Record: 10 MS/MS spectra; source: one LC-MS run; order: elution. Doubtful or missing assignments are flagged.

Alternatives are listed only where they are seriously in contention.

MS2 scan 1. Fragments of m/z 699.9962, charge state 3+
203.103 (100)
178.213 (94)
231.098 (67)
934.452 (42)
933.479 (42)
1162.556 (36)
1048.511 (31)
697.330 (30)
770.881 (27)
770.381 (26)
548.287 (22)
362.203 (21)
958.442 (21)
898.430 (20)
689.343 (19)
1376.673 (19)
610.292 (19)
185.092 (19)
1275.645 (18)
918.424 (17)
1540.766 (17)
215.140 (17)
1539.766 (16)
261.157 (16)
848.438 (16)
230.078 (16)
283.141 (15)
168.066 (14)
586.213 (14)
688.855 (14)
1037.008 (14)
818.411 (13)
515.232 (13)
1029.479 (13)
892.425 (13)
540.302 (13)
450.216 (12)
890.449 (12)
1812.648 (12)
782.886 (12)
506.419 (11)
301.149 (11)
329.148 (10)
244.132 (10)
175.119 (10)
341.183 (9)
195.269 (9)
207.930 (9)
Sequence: TEGDGVYTLNN[Deamidated]EKQWTNK [0.98]
Mass error: +0.8 ppm
Matched intensity: 57%
Measured neutral mass: 2096.967 Da
Residues whose order the peaks leave open: T1-E2, G3-D4, G5-V6, E12-Q14, N17-K18
Assignments: 203.10: a2, 215.14: int(TL), 230.08: int(NN[Deamidated]), 231.10: b2, 244.13: y2-17, 261.16: y2, 329.15: int(GDGV), 362.20: y3, 548.29: y4, 688.86: y11^2, 770.38: y12^2, 770.88: y12^2+i, 848.44: y14^2, 918.42: b9-18, 933.48: y7, 934.45: y16^2, 1048.51: y8, 1162.56: y9, 1275.65: y10, 1376.67: y11, 1539.77: y12, 1540.77: y12+i

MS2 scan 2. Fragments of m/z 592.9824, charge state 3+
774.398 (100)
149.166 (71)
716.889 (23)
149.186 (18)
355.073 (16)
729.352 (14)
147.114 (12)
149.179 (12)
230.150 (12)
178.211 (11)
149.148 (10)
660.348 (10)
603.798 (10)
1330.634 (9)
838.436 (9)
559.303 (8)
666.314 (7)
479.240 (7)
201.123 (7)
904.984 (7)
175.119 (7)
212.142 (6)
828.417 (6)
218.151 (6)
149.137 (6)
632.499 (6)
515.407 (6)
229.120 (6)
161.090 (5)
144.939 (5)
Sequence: TKDLLFRD[Dehydrated]DTVC[Carbamidomethyl]LAK [0.30]; or TKDLLFRDD[Dehydrated]TVC[Carbamidomethyl]LAK [0.30]; or TKDLLFRDDT[Dehydrated]VC[Carbamidomethyl]LAK [0.20]; or anything else [0.20]
Too few site-determining ions to place the modification firmly.
Measured neutral mass: 1775.925 Da
Assignments under the best match: 147.11: y1, 201.12: y2-17, 212.14: b2-18, 218.15: y2, 229.12: int(DL), 230.15: b2, 559.30: y14^3, 603.80: y10^2, 660.35: y11^2, 716.89: y12^2, 774.40: y13^2, 838.44: y14^2

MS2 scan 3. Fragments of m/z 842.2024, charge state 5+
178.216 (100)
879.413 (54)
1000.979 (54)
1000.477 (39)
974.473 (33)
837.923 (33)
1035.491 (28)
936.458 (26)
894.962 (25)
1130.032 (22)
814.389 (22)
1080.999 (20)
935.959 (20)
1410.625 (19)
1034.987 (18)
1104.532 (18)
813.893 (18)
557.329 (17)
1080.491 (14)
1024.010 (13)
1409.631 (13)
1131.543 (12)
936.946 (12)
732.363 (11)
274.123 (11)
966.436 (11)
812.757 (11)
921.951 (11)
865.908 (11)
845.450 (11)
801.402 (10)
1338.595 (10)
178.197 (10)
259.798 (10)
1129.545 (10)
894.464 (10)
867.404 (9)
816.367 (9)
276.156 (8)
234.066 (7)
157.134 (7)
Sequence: IGDTWRRPHETGGYMLEC[Carbamidomethyl]VC[Carbamidomethyl]LGNGKGEWTC[Carbamidomethyl]KPIAEK isolated at M+1 [0.90]
Matched intensity: 56%
Measured neutral mass: 4205.976 Da (M+1 peak)
Residues whose order the peaks leave open: I1-G13, G22-T29, C30-K31, P32-A34, E35-K36
Assignments: 276.16: y2, 557.33: y5, 732.36: b13^2, 813.89: b14^2, 814.39: b14^2+i, 837.92: y15^2, 845.45: y7, 879.41: b15^2, 894.46: y16^2, 894.96: y16^2+i, 935.96: b16^2, 936.46: b16^2+i, 974.47: y17^2, 1000.48: b17^2, 1000.98: b17^2+i, 1024.01: y18^2, 1080.49: b18^2, 1081.00: b18^2+i, 1130.03: b19^2

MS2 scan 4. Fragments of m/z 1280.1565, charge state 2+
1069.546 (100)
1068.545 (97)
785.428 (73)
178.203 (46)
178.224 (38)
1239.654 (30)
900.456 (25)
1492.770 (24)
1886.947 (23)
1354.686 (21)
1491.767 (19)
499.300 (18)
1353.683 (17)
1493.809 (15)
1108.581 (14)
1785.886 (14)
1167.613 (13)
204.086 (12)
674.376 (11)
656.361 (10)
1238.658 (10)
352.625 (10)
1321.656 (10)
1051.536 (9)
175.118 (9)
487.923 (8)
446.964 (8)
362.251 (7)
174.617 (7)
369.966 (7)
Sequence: TKTETITGFQVDAVPAN[Deamidated]GQTPVQR [0.90]
Mass error: +0.3 ppm
Matched intensity: 66%
Measured neutral mass: 2558.298 Da
Residues whose order the peaks leave open: T1-I6, T7-V11, P15-A16, G18-T20, P21-Q23
Assignments: 175.12: y1, 499.30: y4, 656.36: b6-18, 674.38: b6, 785.43: y7, 900.46: y8, 1051.54: y10-17, 1068.55: y10, 1069.55: y10+i, 1167.61: y11, 1238.66: y12, 1321.66: b12, 1353.68: y13, 1354.69: y13+i, 1491.77: b14, 1492.77: b14+i

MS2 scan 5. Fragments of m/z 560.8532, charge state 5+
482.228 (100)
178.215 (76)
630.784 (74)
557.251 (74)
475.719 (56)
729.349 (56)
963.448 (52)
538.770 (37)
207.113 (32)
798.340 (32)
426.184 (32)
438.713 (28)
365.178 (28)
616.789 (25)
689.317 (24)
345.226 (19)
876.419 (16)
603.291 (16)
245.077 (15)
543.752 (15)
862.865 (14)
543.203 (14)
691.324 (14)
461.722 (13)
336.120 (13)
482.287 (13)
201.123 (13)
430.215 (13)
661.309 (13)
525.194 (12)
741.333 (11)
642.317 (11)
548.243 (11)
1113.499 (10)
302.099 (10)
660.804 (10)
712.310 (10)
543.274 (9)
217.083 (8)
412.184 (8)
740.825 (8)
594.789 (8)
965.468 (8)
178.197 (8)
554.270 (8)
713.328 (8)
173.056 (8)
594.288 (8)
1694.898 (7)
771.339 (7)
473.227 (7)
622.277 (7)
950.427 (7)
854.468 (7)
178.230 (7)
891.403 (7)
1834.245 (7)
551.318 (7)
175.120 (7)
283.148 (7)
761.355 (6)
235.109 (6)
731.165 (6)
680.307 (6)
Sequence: N[Deamidated]RPANHC[Carbamidomethyl]VYFYGDEISFSC[Carbamidomethyl]HGIR [0.70]; or NRPAN[Deamidated]HC[Carbamidomethyl]VYFYGDEISFSC[Carbamidomethyl]HGIR [0.30]
Too few site-determining ions to place the modification firmly.
Measured neutral mass: 2799.230 Da
Assignments under the best match: 173.06: int(GD), 175.12: y1, 201.12: int(IS), 207.11: int(SF-28), 217.08: int(DE-28), 235.11: int(SF), 245.08: int(DE), 302.10: int(GDE), 336.12: int(YGD), 345.23: y3, 365.18: y6^2, 426.18: b7^2, 438.71: y7^2, 473.23: y8-18^2, 475.72: b8^2, 482.23: y8^2, 482.29: y4, 538.77: y9^2, 548.24: b9-18^2, 554.27: b5, 557.25: b9^2, 594.29: y10-18^2, 594.79: y10-18^2+i, 603.29: y10^2, 622.28: b10-17^2, 630.78: b10^2, 642.32: y5, 660.80: y11^2, 661.31: y11^2+i, 680.31: y12-18^2, 689.32: y12^2, 691.32: b6, 712.31: b11^2, 729.35: y6, 740.83: b12^2, 798.34: b13^2, 862.87: b14^2, 876.42: y7, 950.43: b8, 963.45: y8, 1113.50: b9

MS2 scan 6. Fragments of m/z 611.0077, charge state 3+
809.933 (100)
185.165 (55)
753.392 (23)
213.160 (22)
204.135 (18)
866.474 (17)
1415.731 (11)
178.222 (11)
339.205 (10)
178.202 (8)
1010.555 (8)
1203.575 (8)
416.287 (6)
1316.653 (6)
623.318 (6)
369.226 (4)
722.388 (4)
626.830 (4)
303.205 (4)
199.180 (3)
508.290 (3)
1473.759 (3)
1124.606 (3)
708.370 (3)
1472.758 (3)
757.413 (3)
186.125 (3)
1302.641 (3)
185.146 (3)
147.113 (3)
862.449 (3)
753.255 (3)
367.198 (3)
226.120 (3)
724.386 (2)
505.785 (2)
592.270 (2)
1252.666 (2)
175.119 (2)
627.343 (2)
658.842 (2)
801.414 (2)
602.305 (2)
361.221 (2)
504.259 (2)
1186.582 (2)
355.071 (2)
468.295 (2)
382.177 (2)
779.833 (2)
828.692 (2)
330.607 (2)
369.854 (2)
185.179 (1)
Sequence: VLLD[Dehydrated]GVQNPRPEDLVGK [0.85]; or anything else [0.15]
Mass error: +0.7 ppm
Matched intensity: 68%
Measured neutral mass: 1830.001 Da
Residues whose order the peaks leave open: D4-V6, P9-R10, P11-D13
Assignments: 147.11: y1, 185.17: a2, 186.13: y2-18, 204.14: y2, 213.16: b2, 303.21: y3, 367.20: int(LD[Dehydrated]GV), 416.29: y4, 505.79: y9^2, 708.37: b13^2, 753.39: y14^2, 757.41: y7, 801.41: y15-17^2, 809.93: y15^2, 866.47: y16^2, 1124.61: y10, 1252.67: y11, 1415.73: b13

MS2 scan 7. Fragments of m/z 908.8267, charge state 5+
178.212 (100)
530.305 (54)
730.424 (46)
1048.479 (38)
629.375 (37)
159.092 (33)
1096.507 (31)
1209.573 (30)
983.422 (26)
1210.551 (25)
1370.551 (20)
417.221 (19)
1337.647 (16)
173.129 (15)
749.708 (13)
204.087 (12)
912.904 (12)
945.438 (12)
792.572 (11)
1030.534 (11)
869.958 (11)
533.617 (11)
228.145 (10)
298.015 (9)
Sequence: KGGETSEMYLIQPDSSVKPYRVYC[Carbamidomethyl]DM[Oxidation]NTENGGWTVIQNR isolated at M+1 [0.35]; or KGGETSEMYLIQPDSSVKPYRVYC[Carbamidomethyl]DM[Oxidation]NTEN[Deamidated]GGWTVIQNR [0.10]; or KGGETSEMYLIQPDSSVKPYRVYC[Carbamidomethyl]DMNTENGGW[Oxidation]TVIQNR isolated at M+1 [0.05]; or anything else [0.50]
Measured neutral mass: 4539.097 Da (M+1 peak)
Assignments under the best match: 159.09: imm W, 417.22: y3, 530.31: y4, 629.38: y5, 730.42: y6, 983.42: b9, 1030.53: y9, 1096.51: b10, 1209.57: b11, 1337.65: b12

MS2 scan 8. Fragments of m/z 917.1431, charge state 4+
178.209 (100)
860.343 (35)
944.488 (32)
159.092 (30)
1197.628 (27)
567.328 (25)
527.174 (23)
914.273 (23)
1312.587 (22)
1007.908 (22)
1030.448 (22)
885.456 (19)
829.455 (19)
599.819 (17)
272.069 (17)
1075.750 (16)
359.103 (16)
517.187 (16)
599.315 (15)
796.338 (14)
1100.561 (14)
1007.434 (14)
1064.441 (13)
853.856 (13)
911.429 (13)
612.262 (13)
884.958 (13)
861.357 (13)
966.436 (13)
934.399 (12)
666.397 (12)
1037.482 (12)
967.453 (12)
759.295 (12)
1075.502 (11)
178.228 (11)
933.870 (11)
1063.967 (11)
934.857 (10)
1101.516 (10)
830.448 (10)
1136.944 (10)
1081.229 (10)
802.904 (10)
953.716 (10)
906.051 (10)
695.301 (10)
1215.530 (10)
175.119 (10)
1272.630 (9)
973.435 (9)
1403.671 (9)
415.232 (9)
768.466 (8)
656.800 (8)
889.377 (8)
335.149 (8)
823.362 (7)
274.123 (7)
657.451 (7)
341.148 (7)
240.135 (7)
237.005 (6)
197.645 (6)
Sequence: C[Carbamidomethyl]Q[Ammonia-loss]SWSSMTPHWHEKTPENFPNAGLTM[Oxidation]NYC[Carbamidomethyl]R [0.40]; or anything else [0.60]
Measured neutral mass: 3664.543 Da
Assignments: 159.09: imm W, 175.12: y1, 272.07: b2, 335.15: y2, 341.15: int(PEN), 359.10: b3, 527.17: b4-18, 612.26: y4, 656.80: y11^2, 759.30: y5, 860.34: y6, 973.44: y7, 1030.45: y8, 1037.48: y9-64, 1215.53: y10, 1312.59: y11

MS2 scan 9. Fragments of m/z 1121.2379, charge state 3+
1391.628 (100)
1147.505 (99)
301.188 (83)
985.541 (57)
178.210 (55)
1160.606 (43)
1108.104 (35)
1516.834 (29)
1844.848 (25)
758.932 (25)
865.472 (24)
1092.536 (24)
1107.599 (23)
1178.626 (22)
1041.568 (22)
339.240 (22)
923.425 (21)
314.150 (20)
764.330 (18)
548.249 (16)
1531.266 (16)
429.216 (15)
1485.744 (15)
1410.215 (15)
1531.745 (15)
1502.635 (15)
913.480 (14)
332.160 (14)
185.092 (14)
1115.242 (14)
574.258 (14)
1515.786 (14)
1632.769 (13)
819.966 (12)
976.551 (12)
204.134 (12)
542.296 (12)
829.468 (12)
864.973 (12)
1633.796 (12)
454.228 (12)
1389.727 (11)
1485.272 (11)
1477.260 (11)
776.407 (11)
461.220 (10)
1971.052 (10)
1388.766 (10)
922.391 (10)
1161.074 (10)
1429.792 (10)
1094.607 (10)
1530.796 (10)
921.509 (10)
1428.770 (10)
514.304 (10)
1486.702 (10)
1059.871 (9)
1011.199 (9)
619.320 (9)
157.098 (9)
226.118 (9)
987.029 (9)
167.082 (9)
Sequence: none found
Measured neutral mass: 3360.692 Da

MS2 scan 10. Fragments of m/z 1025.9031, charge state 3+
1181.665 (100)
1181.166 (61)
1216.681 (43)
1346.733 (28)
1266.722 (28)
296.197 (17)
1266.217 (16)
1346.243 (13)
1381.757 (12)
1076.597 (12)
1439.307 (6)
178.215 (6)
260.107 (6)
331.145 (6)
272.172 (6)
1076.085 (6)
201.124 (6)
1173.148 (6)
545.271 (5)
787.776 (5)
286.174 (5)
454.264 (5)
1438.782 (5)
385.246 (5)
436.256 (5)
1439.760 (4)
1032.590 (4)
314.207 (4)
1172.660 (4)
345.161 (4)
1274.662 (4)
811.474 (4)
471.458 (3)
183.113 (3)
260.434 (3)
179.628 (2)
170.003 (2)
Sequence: VTLAC[Carbamidomethyl]VAPLSGVHFQLWRGEKELLVPR [0.40]; or anything else [0.60]
Measured neutral mass: 3074.687 Da
Assignments: 183.11: b2-18, 201.12: b2, 260.11: int(C[Carbamidomethyl]V), 272.17: y2, 286.17: int(TLA), 296.20: b3-18, 314.21: b3, 331.15: int(AC[Carbamidomethyl]V), 345.16: int(LAC[Carbamidomethyl]), 385.25: b4, 454.26: int(PLSGV), 545.27: b5, 1032.59: y17^2, 1076.09: y18^2, 1172.66: y20-17^2, 1181.17: y20^2, 1181.67: y20^2+i, 1216.68: y21^2, 1266.22: y22^2, 1266.72: y22^2+i, 1346.24: y23^2, 1346.73: y23^2+i, 1381.76: y24^2

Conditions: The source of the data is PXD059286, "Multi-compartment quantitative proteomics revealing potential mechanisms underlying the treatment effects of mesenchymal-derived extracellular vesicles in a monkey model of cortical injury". The sample was sourced from Macaca mulatta. Conditions of this sample: material: depleted plasma; health: cortical injury of primary motor cortex; time: 14 days after injury (before second infusion). The protein sample was treated with trypsin for digestion. Instrument used: Orbitrap Fusion Lumos. Fragmentation used: HCD.